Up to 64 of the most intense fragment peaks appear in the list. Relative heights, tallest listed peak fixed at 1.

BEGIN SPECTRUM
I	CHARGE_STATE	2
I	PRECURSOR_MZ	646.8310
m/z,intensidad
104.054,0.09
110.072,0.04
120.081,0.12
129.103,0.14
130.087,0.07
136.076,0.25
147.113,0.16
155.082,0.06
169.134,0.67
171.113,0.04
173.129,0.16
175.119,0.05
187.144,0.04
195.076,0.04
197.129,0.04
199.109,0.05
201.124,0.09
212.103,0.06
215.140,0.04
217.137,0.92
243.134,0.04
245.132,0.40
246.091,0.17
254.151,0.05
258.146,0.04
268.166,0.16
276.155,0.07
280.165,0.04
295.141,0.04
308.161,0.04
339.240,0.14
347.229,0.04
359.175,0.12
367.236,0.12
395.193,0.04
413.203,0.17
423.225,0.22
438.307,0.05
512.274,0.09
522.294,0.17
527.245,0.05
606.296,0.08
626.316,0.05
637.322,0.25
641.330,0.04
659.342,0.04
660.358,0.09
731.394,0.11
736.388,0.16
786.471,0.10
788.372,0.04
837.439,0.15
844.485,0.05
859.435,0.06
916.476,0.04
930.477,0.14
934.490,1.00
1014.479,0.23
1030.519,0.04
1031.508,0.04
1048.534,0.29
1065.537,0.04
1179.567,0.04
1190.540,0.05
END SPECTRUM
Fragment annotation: 147.113 (y1), 276.155 (y2), 423.225 (y3), 522.294 (y4), 637.322 (y5), 736.388 (y6), 837.439 (y7), 934.490 (y8), 1048.534 (y9), 1179.567 (y10), 245.132 (b2), 359.175 (b3), 129.103 (y1-H2O), 130.087 (y1-NH3), 258.146 (y2-H2O), 916.476 (y8-H2O), 1030.519 (y9-H2O), 1031.508 (y9-NH3), 217.137 (a2), 171.113 (internal PT-CO), 173.129 (internal TV-CO), 199.109 (internal PT), 201.124 (internal TV), 212.103 (internal NP), 246.091 (internal MN), 413.203 (internal PTVD), 512.274 (internal PTVDV), 659.342 (internal PTVDVF), 104.054 (imm. M), 120.081 (imm. F)
Candidate: IMNPTVDVFEK - high, 99%
Modifications: none
Elemental formula: C58H93N13O18S
Share of listed intensity explained: 63%
Bond coverage: 10 of 10
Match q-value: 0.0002
Protein's organism: Sordaria macrospora
Measured neutral mass: 1291.647 Da
Stretches of unproven order: none

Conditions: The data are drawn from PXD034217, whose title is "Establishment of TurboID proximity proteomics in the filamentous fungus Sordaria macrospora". The sample was taken from Sordaria macrospora. The sample: material: mycelium; medium: Sordaria Westergaard's medium with 50 nM biotin and 40 mg/L arginine; time: 4 days growth; treatment: biotin boost 10 µM, 30 min; extract: biotin affinity purification (Strep-Tactin). For digestion, trypsin was used. Instrument = Q Exactive HF. The peak lists were processed by MaxQuant, which moves fragments of known charge to their 1+ m/z.